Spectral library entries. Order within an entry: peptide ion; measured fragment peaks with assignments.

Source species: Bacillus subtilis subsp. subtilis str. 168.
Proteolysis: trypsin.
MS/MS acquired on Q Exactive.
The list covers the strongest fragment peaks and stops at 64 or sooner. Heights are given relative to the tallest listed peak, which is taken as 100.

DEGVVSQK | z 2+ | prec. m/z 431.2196
102.055 12 (E immonium)
126.625 4
129.102 38 (y1-H2O)
130.086 5 (y1-NH3)
143.119 4
147.113 13 (y1)
157.060 5
157.096 8 (int(GV))
167.056 14
181.061 53
199.071 18
211.493 29
216.098 8 (int(SQ))
217.082 100 (a2)
245.076 40 (b2)
257.160 5 (y2-H2O)
258.144 8 (y2-NH3)
275.172 12 (y2)
302.098 27 (b3)
327.162 5
344.974 5
359.025 17
360.985 12
361.025 49
362.202 37 (y3)
373.172 5
393.071 4
461.271 39 (y4)
587.004 7
617.362 47 (y6)
643.421 4
Conf.: confident, 99%